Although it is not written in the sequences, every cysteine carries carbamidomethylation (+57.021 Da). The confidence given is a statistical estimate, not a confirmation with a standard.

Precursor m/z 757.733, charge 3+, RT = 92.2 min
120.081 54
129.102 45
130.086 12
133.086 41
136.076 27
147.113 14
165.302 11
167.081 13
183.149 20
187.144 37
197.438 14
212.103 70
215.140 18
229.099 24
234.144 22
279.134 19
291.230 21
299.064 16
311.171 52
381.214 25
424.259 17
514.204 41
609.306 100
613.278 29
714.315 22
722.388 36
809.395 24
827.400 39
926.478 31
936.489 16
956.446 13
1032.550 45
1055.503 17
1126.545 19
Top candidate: DNFHVTLVEALPNVLPMFSK
Probability correct: 99%
Calculated monoisotopic mass: 2270.1769 Da
Bond coverage: 13 of 19
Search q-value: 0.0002
Order not shown by the fragments: D1-H4, P12-V14, P16-M17
Annotation: 120.081 [immonium F], 129.102 [y(1)-H2O], 130.086 [y(1)-NH3], 147.113 [y(1)], 187.144 [int TL-CO], 212.103 [int PN], 215.140 [int TL], 229.099 [int PM], 234.144 [y(2)], 311.171 [int PNV], 381.214 [y(3)], 514.204 [b(4)], 609.306 [y(5)], 613.278 [b(5)], 714.315 [b(6)], 722.388 [y(6)], 809.395 [b(7)-H2O], 827.400 [b(7)], 926.478 [b(8)], 1032.550 [y(9)], 1055.503 [b(9)], 1126.545 [b(10)]

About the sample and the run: Taxon: Aspergillus fumigatus CEA10. Sample details: strain: CEA10; extract: SDS buffer extract. Protease: trypsin. Source instrument: Q Exactive HF.